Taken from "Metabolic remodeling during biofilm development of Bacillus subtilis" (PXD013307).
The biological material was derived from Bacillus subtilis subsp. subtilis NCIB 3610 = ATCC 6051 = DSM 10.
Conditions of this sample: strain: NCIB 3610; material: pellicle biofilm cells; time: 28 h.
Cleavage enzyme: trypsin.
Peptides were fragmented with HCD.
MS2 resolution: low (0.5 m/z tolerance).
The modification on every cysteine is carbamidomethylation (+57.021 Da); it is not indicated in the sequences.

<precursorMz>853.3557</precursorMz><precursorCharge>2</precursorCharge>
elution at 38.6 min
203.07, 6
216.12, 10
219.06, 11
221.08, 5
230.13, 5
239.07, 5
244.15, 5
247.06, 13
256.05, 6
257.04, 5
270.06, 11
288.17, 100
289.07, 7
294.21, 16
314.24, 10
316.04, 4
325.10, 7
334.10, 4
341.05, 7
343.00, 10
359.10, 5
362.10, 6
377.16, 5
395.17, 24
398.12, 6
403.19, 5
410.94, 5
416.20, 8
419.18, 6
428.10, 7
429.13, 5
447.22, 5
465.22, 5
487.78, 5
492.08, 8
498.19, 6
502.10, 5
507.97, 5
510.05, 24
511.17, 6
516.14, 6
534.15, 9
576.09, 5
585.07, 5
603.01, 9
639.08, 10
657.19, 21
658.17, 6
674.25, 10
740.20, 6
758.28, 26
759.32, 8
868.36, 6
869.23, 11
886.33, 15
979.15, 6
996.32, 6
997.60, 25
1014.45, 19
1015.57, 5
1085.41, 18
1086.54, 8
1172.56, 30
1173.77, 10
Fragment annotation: 294.21 [y2+ +FK], 395.17 [y3+ +T], 510.05 [y4+ +D], 657.19 [y5+ +F], 758.28 [y6+ +T], 886.33 [y7+ +Q], 1014.45 [y8+ +Q], 1085.41 [y9+ +A], 1172.56 [y10+ +S], 288.17 [b3+ +DGD], 419.18 [b4+ +M], 534.15 [b5+ +D], 377.16 [y3-H2O+], 868.36 [y7-H2O+], 996.32 [y8-H2O+], 270.06 [b3-H2O+], 516.14 [b5-H2O+], 603.01 [b6-H2O+], 674.25 [b7-H2O+], 511.17 [y4+ M+1], 658.17 [y5+ M+1], 759.32 [y6+ M+1], 1015.57 [y8+ M+1], 1086.54 [y9+ M+1]
Best hit: DGDMDSAQQTFDTFK
Chance of being right: 99%
Elemental formula: C71H104N18O29S
Mass error: +1.8 ppm
Explained intensity: 58%
Bonds covered: 11 of 14
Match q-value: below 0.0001
Source protein: Iron permease EfeU (efeU, P39595)
Protein positions: 43-57
Stretches of unproven order: D1-D3, F14-K15